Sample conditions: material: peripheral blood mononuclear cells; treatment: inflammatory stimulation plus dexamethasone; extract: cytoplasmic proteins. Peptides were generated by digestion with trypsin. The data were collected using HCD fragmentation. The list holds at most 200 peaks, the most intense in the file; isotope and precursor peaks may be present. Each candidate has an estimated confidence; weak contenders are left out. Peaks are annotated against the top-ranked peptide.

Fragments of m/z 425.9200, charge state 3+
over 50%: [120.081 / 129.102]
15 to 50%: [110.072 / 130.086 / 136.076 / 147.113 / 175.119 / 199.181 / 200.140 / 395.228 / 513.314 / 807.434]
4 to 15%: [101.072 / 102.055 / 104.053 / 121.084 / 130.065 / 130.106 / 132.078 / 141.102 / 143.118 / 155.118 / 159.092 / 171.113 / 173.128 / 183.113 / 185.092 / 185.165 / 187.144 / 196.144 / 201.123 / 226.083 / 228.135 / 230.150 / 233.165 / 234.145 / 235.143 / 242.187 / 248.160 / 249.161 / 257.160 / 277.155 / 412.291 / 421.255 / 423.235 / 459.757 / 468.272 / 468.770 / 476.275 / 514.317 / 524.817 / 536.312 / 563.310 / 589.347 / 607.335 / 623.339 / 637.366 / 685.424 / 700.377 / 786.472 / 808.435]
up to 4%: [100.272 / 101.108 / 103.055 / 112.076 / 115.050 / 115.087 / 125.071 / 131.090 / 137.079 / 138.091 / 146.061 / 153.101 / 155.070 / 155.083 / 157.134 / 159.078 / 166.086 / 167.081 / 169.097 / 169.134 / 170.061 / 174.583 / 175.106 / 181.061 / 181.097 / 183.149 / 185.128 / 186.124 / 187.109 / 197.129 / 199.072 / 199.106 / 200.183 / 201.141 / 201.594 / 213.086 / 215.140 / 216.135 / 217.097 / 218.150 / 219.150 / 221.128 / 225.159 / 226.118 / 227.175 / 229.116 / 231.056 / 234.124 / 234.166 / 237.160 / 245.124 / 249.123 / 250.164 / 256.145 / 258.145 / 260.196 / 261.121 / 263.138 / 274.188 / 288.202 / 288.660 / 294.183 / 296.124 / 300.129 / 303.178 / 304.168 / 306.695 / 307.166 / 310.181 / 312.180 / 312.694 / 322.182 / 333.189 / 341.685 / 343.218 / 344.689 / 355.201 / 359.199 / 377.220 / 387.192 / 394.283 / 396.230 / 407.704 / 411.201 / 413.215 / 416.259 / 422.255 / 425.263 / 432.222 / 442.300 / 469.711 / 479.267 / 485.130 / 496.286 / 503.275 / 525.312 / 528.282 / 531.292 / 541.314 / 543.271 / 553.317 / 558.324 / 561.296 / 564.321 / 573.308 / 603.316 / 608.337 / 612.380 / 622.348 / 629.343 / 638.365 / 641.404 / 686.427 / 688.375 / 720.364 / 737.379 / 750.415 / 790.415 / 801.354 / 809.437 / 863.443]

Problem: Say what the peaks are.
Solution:
- 101.07: imm. Q
- 101.11: imm. K
- 120.08: imm. F
- 121.08: imm. F isotope
- 129.10: y1-H2O+
- 130.09: y1-NH3+
- 130.11: y1-H2O+ isotope
- 131.09: y1-NH3+ isotope
- 147.11: y1+
- 200.14: a2+
- 201.14: a2+ isotope
- 228.14: b2+
- 230.15: y2-H2O+
- 248.16: y2+
- 300.13: GQN internal
- 377.22: y3-H2O+
- 395.23: y3+
- 396.23: y3+ isotope
- 412.29: ILKG internal
- 413.22: GQNI internal
- 459.76: y8-NH3++
- 468.27: y8++
- 468.77: y8++ isotope
- 524.82: y9++
- 622.35: y5+
- 637.37: b6-NH3+
- 638.37: b6-NH3+ isotope
- 750.42: y6+
- 790.42: y7-NH3+
- 807.43: y7+
- 808.44: y7+ isotope
- 809.44: y7+ 2nd isotope

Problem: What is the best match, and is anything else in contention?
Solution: NILKGQNIFTK
Confidence in the match: 99%
Alternatives: nothing close

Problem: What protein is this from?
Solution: Sterile alpha motif domain-containing protein 9 (SAMD9, Q5K651), residues 903 to 913.